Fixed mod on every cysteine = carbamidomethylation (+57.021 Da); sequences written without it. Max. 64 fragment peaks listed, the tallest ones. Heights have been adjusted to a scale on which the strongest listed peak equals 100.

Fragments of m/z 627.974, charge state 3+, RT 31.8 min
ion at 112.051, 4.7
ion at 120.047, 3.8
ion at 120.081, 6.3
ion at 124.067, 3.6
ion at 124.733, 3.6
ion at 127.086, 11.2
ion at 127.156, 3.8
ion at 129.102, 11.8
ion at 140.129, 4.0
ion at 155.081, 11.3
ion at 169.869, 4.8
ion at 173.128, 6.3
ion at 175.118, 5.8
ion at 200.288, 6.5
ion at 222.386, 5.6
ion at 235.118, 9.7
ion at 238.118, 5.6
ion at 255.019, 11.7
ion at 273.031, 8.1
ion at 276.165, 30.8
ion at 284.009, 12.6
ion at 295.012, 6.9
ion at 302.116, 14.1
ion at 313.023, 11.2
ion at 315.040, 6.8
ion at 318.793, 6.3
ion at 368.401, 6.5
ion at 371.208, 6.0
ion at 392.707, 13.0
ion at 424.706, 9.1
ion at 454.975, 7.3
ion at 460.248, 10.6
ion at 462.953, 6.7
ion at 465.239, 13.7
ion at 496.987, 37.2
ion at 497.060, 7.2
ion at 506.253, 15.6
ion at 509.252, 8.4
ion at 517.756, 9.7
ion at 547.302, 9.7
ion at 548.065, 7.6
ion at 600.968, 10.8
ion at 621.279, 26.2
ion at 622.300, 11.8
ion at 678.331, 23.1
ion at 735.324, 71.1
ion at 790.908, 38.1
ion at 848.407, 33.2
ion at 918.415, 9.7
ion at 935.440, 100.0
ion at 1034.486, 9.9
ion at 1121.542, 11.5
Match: GPM[+15.9949]PKPHSVSLNDTETR
Posterior probability: 0.99
Explained intensity: 64%; From protein: Vesicle-associated membrane protein-associated protein A (VAPA, Q9P0L0); Species: Homo sapiens
Peaks accounted for: 127.086 is a2, 155.081 is b2, 175.118 is y1, 235.118 is int. PH, 238.118 is b3-CH4SO, 276.165 is y2, 302.116 is b3, 424.706 is b8++, 465.239 is b9-H2O++, 506.253 is y4, 509.252 is b5-H2O, 517.756 is b10++, 621.279 is y5, 622.300 is prec-NH3+++, 678.331 is y12++, 735.324 is y6, 790.908 is y14++, 848.407 is b8, 918.415 is y8-NH3, 935.440 is y8, 1121.542 is y10

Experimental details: The sample analysed here came from Homo sapiens. Fragmentation method: HCD.